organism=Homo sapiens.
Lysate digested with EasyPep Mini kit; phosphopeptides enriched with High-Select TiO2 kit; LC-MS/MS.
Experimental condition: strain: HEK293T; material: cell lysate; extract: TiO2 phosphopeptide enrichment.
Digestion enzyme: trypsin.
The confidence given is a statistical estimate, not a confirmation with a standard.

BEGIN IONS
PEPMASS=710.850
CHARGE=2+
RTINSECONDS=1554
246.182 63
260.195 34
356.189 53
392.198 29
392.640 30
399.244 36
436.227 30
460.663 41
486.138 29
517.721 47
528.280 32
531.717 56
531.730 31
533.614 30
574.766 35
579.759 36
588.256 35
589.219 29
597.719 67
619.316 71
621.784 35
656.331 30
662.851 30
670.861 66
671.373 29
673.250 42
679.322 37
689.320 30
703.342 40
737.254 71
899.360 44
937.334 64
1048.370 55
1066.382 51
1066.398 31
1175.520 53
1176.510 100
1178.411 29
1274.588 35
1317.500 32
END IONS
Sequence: IREQEY[Phospho]YLVK - good
Formula: C62H98N15O21P; Share of listed intensity explained: 18%; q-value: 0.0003; Protein's organism: Homo sapiens
Fragment assignments:
m/z 246.182: y2
m/z 531.717: b7 2+
m/z 1175.520: b8
m/z 899.360: b6
m/z 1274.588: b9
m/z 588.256: b8 2+
m/z 656.331: b5